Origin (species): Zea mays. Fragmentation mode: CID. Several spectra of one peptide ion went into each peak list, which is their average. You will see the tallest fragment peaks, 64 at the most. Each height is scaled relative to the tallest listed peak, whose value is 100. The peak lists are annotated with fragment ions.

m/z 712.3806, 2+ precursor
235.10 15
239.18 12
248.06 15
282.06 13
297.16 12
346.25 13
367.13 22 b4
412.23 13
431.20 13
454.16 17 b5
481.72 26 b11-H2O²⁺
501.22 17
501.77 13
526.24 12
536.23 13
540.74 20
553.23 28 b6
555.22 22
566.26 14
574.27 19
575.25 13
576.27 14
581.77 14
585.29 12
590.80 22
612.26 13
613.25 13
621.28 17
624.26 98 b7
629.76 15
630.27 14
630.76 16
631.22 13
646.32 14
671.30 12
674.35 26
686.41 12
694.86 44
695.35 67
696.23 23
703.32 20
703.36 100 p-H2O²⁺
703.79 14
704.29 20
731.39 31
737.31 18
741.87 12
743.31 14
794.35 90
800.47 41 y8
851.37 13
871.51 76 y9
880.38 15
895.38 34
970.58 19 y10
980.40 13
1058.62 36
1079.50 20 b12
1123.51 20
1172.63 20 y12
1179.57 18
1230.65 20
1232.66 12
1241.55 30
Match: GHGDSVAPSATVVVK
Conf.: strong, 90%
PTMs: none
Calculated mass: 1422.7467 Da
Matched intensity: 31%
Backbone bonds with an ion: 6 of 14
Stretches of unproven order: G1-G3, P8-V12, V13-K15